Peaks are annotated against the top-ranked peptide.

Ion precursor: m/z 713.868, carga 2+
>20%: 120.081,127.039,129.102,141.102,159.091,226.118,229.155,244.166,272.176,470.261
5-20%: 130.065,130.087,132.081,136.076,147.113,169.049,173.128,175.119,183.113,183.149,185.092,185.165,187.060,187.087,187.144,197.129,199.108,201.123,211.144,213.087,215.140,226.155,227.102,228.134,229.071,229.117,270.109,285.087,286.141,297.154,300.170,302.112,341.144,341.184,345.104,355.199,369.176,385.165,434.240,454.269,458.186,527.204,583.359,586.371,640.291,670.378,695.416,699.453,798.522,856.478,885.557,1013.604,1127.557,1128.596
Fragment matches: [(147.11, "y1 +K"), (244.17, "y2 +P"), (470.26, "y4 +PE"), (670.38, "y6 +SI"), (1127.56, "y10"), (300.17, "b2 +LW"), (129.10, "y1-18"), (130.09, "y1-17"), (226.16, "y2-18"), (355.20, "y3-18"), (272.18, "a2"), (345.10, "int(DDN)"), (458.19, "int(DDNL)"), (159.09, "Imm-W")]
Best candidate: LWDDNLSIPEPK, high
PTMs: none
Molecular formula: C65H99N15O21
Monoisotopic mass: 1425.7140 Da
Matched intensity: 39%
Bonds covered: 5 of 11
Residues whose order the peaks leave open: L1-W2, D3-L6, S7-I8, P9-E10

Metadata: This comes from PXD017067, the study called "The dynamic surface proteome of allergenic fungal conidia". Sample conditions: organism: Alternaria alternata; material: resting conidia. Digestion enzyme: trypsin. Data were collected on Q Exactive.